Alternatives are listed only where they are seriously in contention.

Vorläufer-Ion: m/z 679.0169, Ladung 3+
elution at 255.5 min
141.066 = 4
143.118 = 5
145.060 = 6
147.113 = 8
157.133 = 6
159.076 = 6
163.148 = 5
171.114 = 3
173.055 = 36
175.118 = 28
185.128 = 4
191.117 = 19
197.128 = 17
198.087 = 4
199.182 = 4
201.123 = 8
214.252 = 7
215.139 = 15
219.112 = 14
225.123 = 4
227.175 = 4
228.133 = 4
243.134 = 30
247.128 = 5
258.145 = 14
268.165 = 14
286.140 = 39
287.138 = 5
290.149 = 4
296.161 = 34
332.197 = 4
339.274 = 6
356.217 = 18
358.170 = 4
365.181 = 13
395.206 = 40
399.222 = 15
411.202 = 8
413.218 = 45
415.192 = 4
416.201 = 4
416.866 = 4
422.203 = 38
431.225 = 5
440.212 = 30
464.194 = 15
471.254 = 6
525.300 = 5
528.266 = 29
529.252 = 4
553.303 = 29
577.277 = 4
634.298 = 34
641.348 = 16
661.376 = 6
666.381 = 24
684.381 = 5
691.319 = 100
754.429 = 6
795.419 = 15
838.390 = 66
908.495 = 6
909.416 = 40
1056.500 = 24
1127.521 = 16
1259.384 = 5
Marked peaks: {"y1 +R": 175.118, "y3 +C[Carbamidomethyl]E": 464.194, "y4 +L": 577.277, "y5 +G": 634.298, "y6 +G": 691.319, "y7 +F": 838.390, "y8 +A": 909.416, "y9 +F": 1056.500, "y10 +A": 1127.521, "b2 +[Gln->pyro-Glu]-QL": 225.123, "b3 +A": 296.161, "b5 +SG": 440.212, "b6 +L": 553.303, "b7 +L": 666.381, "b8 +E": 795.419, "b9 +L": 908.495, "y2-NH3": 287.138, "b4-H2O": 365.181, "b5-H2O": 422.203, "a2": 197.128, "a3": 268.165, "a6": 525.300, "AS-H2O internal": 141.066, "GL-CO internal": 143.118, "SG internal": 145.060, "LA-CO internal": 157.133, "AS internal": 159.076, "GL internal": 171.114, "LA internal": 185.128, "AF-CO internal": 191.117, "LL-CO internal": 199.182, "LE-CO internal": 215.139, "AF internal": 219.112, "LL internal": 227.175, "GGL internal": 228.133, "LE internal": 243.134, "SGL internal": 258.145, "AFA internal": 290.149, "LAF internal": 332.197, "LLE internal": 356.217}
ID: [Gln->pyro-Glu]-QLASGLLELAFAFGGLC[Carbamidomethyl]ER
Conf.: 0.99
Competing matches: none found
Calculated monoisotopic mass: 2034.0244 Da
Precursor error: +2.2 ppm
Organism: Homo sapiens
Observed mass: 2034.029 Da
Order taken from the database: Q1-L2, S4-G5, C17-E18

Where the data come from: This sample is of Homo sapiens origin. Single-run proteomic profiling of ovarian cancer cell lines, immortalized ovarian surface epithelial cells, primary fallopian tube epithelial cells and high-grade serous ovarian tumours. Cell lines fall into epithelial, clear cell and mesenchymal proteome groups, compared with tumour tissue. Sample conditions: material: cell line; strain: JHOS4. The sample was digested using trypsin. Ions fragmented via HCD.